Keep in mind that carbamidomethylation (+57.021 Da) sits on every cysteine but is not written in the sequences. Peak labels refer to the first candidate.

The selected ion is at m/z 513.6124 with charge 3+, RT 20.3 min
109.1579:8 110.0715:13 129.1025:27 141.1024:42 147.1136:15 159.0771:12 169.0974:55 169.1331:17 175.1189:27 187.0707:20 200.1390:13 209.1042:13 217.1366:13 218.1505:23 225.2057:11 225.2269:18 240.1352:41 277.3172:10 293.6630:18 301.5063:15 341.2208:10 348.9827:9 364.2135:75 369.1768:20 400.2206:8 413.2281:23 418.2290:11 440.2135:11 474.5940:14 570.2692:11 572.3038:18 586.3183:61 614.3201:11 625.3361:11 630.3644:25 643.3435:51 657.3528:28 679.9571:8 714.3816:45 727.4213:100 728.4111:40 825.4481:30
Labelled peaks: y1 +K 147.1136, y2 +A 218.1505, y4 +AE 418.2290, y6 +PA 586.3183, y6^2 293.6630, y7 +A 657.3528, y9 +PA 825.4481, y9^2 413.2281, b2 +KA 200.1390, b6 572.3038, b7 +A 643.3435, b8 +A 714.3816, y1-H2O 129.1025, y4-H2O 400.2206, b7-H2O 625.3361, internal AAP 240.1352, internal PAAE 369.1768, internal PAAEA 440.2135
Match: KAETAAAAPAAPAAEAK
ID confidence: 0.99
Elemental formula: C66H111N19O23; Calculated mass: 1537.8100 Da; Precursor error: +3.5 ppm; Share of listed intensity explained: 44%; Backbone bonds with an ion: 9 of 16; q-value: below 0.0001; Order not fixed by the main ion series: K1-A2, E3-A6, P9-A10, P12-A13, A14-E15

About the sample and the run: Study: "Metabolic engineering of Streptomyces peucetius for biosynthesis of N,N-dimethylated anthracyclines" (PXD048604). The sample material stems from Streptomyces peucetius subsp. caesius. The peptides come from proteins digested with trypsin. Which instrument and fragmentation? Q Exactive HF and HCD.